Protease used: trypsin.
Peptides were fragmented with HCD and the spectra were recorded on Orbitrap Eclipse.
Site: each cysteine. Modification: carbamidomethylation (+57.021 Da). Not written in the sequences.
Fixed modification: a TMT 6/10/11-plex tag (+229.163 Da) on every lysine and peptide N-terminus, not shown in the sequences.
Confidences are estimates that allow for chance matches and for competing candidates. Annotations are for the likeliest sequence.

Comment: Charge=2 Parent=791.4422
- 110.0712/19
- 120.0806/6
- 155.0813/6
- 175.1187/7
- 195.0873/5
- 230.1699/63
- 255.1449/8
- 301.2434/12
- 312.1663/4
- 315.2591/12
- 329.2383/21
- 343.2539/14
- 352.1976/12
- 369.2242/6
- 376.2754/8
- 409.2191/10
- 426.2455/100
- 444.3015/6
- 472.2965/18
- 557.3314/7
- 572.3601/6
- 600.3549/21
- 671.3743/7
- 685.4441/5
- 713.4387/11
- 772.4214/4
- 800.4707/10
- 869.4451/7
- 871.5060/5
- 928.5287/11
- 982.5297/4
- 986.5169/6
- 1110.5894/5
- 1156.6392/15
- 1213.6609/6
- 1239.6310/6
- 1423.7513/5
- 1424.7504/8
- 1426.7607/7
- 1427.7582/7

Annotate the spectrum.
155.0813: int(GP)
175.1187: y1
230.1699: intact tag
255.1449: y2-NH3
315.2591: a1
343.2539: b1
352.1976: y3-NH3
369.2242: y3
409.2191: y4-NH3
426.2455: y4
444.3015: a2
472.2965: b2
572.3601: a3
600.3549: b3
685.4441: a4
713.4387: b4
800.4707: b5
869.4451: y9
871.5060: b6
928.5287: b7
982.5297: y10
1110.5894: y11
1156.6392: b9
1213.6609: b10
1239.6310: y12

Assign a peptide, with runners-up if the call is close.
LEQLSAGLDGPPR
Est. probability: 0.99

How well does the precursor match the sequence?
The calculated m/z is 791.4435, so the error is -1.7 ppm.